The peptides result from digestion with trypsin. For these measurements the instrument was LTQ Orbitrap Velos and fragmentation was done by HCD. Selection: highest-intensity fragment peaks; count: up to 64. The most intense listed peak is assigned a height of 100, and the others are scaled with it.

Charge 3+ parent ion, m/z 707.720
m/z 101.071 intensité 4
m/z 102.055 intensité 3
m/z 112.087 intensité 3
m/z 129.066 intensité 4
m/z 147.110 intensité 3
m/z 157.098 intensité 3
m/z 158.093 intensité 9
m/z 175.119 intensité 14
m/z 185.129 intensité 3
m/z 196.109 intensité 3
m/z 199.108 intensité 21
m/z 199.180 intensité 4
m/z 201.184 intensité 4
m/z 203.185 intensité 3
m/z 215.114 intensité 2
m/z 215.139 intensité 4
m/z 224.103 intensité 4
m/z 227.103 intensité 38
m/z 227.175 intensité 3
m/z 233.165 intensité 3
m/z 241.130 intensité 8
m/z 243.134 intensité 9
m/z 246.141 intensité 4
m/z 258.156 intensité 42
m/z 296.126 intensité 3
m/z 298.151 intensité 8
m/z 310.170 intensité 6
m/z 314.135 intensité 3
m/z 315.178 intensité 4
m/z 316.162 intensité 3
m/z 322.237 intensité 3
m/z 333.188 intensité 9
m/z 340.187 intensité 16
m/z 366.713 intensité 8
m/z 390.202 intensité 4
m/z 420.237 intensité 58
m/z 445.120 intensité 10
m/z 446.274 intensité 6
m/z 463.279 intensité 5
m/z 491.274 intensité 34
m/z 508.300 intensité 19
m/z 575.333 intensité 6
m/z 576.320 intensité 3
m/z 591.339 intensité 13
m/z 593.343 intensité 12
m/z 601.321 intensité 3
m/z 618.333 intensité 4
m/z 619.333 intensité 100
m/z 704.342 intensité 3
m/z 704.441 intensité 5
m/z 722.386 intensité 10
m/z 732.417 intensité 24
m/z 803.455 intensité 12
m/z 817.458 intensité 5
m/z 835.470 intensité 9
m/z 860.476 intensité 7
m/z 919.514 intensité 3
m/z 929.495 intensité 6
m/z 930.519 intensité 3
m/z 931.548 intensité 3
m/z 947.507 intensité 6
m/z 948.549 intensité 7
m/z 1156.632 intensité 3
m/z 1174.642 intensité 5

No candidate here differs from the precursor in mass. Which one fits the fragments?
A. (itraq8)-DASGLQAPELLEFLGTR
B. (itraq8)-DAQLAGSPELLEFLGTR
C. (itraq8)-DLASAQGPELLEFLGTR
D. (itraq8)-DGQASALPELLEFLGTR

B, which is (itraq8)-DAQLAGSPELLEFLGTR.

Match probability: 99%
Fragment annotation:
y1	175.119
y3	333.188
y4	446.274
y5	593.343
y6	722.386
y7	835.470
y8	948.549
y10	1174.642
b1	420.237
b2	491.274
b3	619.333
b4	732.417
b5	803.455
b6	860.476
b7	947.507
y1-NH3	158.093
y2-H2O	258.156
y3-H2O	315.178
y3-NH3	316.162
y5-H2O	575.333
y5-NH3	576.320
y7-H2O	817.458
y10-H2O	1156.632
b3-H2O	601.321
b7-H2O	929.495
a2	463.279
a3	591.339
a7	919.514
int AG	129.066
int LA	185.129
int PE-CO	199.108
int LL-CO	199.180
int EL-CO	215.139
int PE	227.103
int LL	227.175
int EL	243.134
int SPE-H2O	296.126
int SPE	314.135
int PEL	340.187
int LEF	390.202
immonium Q	101.071
immonium E	102.055
immonium R-NH3	112.087